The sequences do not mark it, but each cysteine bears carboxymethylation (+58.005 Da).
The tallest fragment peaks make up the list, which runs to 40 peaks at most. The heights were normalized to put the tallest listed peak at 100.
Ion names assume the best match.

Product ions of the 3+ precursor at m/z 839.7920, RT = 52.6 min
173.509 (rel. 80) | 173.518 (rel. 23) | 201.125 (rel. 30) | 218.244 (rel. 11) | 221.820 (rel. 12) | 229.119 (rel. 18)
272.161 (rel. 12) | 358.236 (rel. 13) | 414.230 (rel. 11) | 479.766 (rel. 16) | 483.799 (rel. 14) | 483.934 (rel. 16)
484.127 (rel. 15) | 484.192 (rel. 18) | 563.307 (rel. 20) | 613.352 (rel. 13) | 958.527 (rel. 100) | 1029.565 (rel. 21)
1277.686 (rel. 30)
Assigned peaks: 563.307 y5, 958.527 y9, 479.766 y9^2+, 1029.565 y10, 1277.686 y12, 229.119 b2, 201.125 a2, 272.161 internal TGI
Sequence: VETGIIKPGM(+15.99)VVTFAPANISTEVK (fairly confident)
Calculated mass: 2516.3560 Da
Precursor error: -0.7 ppm
Bonds covered: 5 of 23
Neutral mass: 2516.354 Da

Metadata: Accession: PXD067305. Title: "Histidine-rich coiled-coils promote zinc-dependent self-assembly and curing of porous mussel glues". Material from Mytilus edulis was analysed. Gel bands reduced with DTT, alkylated with iodoacetic acid, trypsin digested; nano-LC on Acclaim PepMap C18, 3 h 2-35% acetonitrile gradient; Orbitrap Fusion, MS1 120,000 resolution, HCD MS2 at top speed. Protein cleavage by trypsin. The spectra were recorded on Orbitrap Fusion.